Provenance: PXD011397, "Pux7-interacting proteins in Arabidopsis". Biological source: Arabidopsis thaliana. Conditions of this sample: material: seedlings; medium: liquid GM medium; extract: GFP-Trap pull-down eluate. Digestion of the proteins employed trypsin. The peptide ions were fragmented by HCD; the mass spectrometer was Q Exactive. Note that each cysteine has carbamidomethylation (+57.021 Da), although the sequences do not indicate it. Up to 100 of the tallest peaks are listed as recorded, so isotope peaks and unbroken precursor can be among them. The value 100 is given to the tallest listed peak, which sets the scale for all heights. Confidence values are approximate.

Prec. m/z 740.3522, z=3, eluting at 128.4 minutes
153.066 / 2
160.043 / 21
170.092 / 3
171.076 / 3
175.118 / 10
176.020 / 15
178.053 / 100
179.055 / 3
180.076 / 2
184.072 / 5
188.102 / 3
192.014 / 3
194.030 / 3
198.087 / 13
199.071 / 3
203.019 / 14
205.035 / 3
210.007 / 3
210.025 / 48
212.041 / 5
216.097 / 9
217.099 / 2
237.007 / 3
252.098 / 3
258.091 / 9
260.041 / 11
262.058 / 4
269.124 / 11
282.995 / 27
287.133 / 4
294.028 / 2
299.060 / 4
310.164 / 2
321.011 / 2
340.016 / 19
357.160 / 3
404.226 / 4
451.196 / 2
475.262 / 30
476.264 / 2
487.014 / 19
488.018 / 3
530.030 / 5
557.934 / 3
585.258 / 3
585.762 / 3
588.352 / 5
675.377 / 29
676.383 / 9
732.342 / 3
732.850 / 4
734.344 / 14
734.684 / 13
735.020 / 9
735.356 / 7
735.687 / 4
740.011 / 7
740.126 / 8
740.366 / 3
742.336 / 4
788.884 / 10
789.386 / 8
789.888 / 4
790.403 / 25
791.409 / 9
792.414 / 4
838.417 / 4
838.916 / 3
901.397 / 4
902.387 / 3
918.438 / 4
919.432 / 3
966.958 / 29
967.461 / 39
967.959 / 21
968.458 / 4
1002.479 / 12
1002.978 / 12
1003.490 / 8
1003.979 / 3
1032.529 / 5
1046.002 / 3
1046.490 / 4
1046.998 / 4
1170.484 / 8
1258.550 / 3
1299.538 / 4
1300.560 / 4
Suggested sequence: QSAPCVLFFDELDSIATQR and a sodium ion in place of a proton (+21.982 Da), position not fixed by the fragments
Certainty: 90%
Precursor neutral mass: 2218.035 Da
Peak labels: y1+ at 175.118 | a2+ at 188.102 | b2-H2O+ at 198.087 | b2-NH3+ at 199.071 | b2+ at 216.097 | b2+ isotope at 217.099 | b3-H2O+ at 269.124 | b3+ at 287.133 | internal-PCV at 357.160 | y3+ at 404.226 | y4+ at 475.262 | y4+ isotope at 476.264 | y5+ at 588.352 | y6+ at 675.377 | y6+ isotope at 676.383 | y12++ at 732.342 | y12++ isotope at 732.850 | precursor-H2O+++ at 734.344 | precursor-H2O+++ isotope at 734.684 | precursor-H2O+++ 2nd isotope at 735.020 | precursor-H2O+++ 3rd isotope at 735.356 | y13++ at 788.884 | y13++ isotope at 789.386 | y13++ 2nd isotope at 789.888 | y7+ at 790.403 | y7+ isotope at 791.409 | y7+ 2nd isotope at 792.414 | y14++ at 838.417 | y14++ isotope at 838.916 | y15++ at 918.438 | y16++ at 966.958 | y16++ isotope at 967.461 | y16++ 2nd isotope at 967.959 | y16++ 3rd isotope at 968.458 | y17++ at 1002.479 | y17++ isotope at 1002.978 | y9+ at 1032.529 | y18++ at 1046.002 | b10-NH3+ at 1170.484 | b11-NH3+ at 1299.538